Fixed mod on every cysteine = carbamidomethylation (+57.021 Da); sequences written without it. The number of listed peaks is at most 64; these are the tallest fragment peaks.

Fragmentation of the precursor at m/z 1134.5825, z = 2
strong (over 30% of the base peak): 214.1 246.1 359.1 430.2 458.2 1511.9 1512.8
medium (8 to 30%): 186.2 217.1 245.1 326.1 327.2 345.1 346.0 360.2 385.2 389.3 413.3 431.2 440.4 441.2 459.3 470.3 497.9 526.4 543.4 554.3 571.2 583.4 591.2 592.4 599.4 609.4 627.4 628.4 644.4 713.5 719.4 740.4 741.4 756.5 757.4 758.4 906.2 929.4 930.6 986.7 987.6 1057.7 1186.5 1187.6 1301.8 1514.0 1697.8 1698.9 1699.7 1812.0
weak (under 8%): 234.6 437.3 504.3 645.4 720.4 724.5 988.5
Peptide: IMNVIGEPIDEAGPIQSDTLR
How sure: secure
Next best: none in contention
Calculated monoisotopic mass: 2267.1467 Da
Precursor error: +1.6 ppm
Bonds covered: 15 of 20
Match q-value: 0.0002
Protein match: ATP synthase subunit beta (atpD, A0A1S1P256)
Species: Methylorubrum extorquens
Neutral mass: 2267.150 Da
Peak identities:
b4	458.2
b3	359.1
a4	430.2
y14 isotope	1512.8
y14	1511.9
b4 isotope	459.3
y9	986.7
y5	591.2
b4-17	441.2
y14^2+	756.5
b6	628.4
y6	719.4
y9 isotope	987.6
b5	571.2
y10	1057.7
y8	929.4
b2	245.1
b3 isotope	360.2
a5	543.4
y11	1186.5
y16	1697.8
y3	389.3
y12	1301.8
y17^2+	906.2
y11 isotope	1187.6
a2	217.1
b7-17	740.4
b5-17	554.3
y4	504.3
y6 isotope	720.4

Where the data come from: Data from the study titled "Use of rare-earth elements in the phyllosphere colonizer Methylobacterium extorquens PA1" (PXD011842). organism=Methylorubrum extorquens PA1. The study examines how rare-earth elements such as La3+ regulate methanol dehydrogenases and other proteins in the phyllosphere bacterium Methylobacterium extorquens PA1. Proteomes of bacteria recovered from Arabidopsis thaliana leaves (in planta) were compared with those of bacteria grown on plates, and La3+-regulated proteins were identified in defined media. Sample conditions: strain: PA1; material: bacterial cells. For digestion, trypsin was used. The fragmentation method was HCD, and the measurements were made on Orbitrap Fusion. The fragment scans are low resolution (about ±0.5 m/z).